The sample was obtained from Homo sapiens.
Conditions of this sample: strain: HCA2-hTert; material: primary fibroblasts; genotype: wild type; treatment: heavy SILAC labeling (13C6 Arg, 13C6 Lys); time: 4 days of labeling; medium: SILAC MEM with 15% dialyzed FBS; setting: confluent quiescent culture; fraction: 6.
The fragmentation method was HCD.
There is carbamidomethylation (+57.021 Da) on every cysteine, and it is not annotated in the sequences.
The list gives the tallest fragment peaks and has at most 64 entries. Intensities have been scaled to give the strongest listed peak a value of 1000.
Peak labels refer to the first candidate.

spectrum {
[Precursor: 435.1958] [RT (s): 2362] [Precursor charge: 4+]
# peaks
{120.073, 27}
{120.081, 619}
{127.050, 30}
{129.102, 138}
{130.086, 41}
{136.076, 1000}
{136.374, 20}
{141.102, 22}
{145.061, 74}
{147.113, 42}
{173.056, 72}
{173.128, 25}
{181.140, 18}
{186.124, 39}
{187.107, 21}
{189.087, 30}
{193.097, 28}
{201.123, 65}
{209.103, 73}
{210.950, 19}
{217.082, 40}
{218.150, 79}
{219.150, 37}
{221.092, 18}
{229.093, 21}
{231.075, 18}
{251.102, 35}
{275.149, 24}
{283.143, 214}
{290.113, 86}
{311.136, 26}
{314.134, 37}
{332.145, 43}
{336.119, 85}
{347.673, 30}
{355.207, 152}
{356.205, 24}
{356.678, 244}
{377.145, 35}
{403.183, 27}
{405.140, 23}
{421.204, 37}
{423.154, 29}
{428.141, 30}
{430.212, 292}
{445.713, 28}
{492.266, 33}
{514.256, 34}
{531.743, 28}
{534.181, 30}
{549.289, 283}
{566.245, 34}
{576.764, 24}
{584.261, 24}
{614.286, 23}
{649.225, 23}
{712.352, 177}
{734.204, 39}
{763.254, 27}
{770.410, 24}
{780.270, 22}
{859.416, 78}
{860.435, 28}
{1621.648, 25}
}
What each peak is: 147.113 [y1+]; 218.150 [y2+]; 355.207 [y3+]; 492.266 [y4+]; 549.289 [y5+]; 275.149 [y5++]; 712.352 [y6+]; 356.678 [y6++]; 859.416 [y7+]; 430.212 [y7++]; 173.056 [b2+]; 336.119 [b3+]; 423.154 [b4+]; 780.270 [b7+]; 129.102 [y1-H2O+]; 130.086 [y1-NH3+]; 201.123 [y2-NH3+]; 405.140 [b4-H2O+]; 534.181 [b5-H2O+]; 763.254 [b7-NH3+]; 145.061 [a2+]; 189.087 [int. SE-CO]; 193.097 [int. GY-CO]; 209.103 [int. HA]; 217.082 [int. SE]; 221.092 [int. GY]; 229.093 [int. NN]; 251.102 [int. YS]; 283.143 [int. FY-CO]; 311.136 [int. FY]; 332.145 [int. GHH]; 403.183 [int. GHHA]; 120.081 [immonium F]; 136.076 [immonium Y]
Match: DGYSENNVFYGHHAK
Assignment confidence: very high
Calculated mass: 1736.7543 Da
Error: -0.1 ppm
Neutral mass: 1736.754 Da